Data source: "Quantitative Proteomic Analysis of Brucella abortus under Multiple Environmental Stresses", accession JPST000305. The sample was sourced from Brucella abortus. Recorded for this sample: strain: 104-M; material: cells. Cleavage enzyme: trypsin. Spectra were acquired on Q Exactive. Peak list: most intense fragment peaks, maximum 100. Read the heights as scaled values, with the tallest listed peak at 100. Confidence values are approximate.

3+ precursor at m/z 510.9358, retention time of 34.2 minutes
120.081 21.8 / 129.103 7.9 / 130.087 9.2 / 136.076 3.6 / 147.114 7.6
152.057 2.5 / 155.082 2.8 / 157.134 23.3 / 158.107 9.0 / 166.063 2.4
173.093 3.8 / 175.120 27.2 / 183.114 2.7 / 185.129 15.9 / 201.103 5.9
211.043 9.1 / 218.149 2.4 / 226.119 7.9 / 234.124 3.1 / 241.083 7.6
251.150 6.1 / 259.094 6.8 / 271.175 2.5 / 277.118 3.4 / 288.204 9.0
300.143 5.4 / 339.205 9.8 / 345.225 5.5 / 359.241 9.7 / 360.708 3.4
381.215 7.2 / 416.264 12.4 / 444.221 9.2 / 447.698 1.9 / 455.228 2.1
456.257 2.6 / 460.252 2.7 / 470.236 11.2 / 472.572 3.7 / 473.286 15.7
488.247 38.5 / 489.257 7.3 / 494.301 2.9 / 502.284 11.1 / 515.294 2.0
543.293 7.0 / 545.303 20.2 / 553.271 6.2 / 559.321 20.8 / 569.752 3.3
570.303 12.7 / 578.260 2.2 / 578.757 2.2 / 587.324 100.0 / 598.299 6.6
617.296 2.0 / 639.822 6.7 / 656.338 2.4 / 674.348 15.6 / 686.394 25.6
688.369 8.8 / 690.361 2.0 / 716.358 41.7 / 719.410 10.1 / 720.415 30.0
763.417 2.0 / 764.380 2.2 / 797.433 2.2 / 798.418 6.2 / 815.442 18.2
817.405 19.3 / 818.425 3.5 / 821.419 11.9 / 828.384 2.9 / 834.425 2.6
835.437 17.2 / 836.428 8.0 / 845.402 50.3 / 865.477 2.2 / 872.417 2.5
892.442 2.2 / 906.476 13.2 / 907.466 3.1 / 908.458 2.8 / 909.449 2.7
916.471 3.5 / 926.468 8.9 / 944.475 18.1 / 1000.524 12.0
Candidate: RETTVEEVNNAIR
Probability correct: 99%
Modified residues: none
Matched intensity: 57%
Cleavages seen: 9 of 12
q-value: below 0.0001
From protein: Glyceraldehyde-3-phosphate dehydrogenase (gap, Q57BF2)
Neutral mass: 1529.786 Da
Fragment matches: 175.120 is y1, 288.204 is y2, 359.241 is y3, 473.286 is y4, 686.394 is y6, 815.442 is y7, 488.247 is b4, 587.324 is b5, 716.358 is b6, 845.402 is b7, 944.475 is b8, 271.175 is y2-NH3, 456.257 is y4-NH3, 570.303 is y5-NH3, 797.433 is y7-H2O, 798.418 is y7-NH3, 470.236 is b4-H2O, 828.384 is b7-NH3, 926.468 is b8-H2O, 578.260 is b10-NH3 2+, 460.252 is a4, 559.321 is a5, 688.369 is a6, 817.405 is a7, 916.471 is a8, 157.134 is int AI-CO, 185.129 is int AI, 241.083 is int EE-H2O, 259.094 is int EE, 578.757 is b10-NH3 2+ isotope